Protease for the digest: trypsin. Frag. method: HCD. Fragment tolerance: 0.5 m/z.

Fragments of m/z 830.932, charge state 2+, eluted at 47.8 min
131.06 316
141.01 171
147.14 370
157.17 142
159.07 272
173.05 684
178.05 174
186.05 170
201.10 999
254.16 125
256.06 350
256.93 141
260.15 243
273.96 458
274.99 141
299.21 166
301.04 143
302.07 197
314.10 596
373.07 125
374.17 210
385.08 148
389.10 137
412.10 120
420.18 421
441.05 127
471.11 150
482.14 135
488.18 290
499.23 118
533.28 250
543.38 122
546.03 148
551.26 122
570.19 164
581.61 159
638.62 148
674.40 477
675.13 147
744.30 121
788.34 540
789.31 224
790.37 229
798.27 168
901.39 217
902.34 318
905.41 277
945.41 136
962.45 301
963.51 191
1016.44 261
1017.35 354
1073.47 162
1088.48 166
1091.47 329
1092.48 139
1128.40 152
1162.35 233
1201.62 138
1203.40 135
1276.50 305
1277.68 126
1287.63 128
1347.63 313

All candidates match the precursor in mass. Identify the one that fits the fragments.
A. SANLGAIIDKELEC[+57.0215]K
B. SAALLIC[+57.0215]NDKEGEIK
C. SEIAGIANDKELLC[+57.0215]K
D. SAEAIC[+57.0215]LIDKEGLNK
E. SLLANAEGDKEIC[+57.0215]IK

SLLANAEGDKEIC[+57.0215]IK, option E. Ion matches (b and y): 3 for A, 6 for B, 8 for C, 5 for D and 22 for E.

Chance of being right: 99%
Fragment annotation: y1 at 147.14; a2 at 173.05; b2 at 201.10; y2 at 260.15; b3 at 314.10; b4 at 385.08; y3 at 420.18; b5-NH3 at 482.14; b5 at 499.23; y4 at 533.28; b6 at 570.19; y12^2 at 674.40; y6 at 790.37; y7 at 905.41; y8-NH3 at 945.41; y8 at 962.45; y8 M+1 at 963.51; y9-H2O at 1073.47; y9 at 1091.47; y9 M+1 at 1092.48; b11 at 1128.40; y11 at 1276.50; y11 M+1 at 1277.68; y12 at 1347.63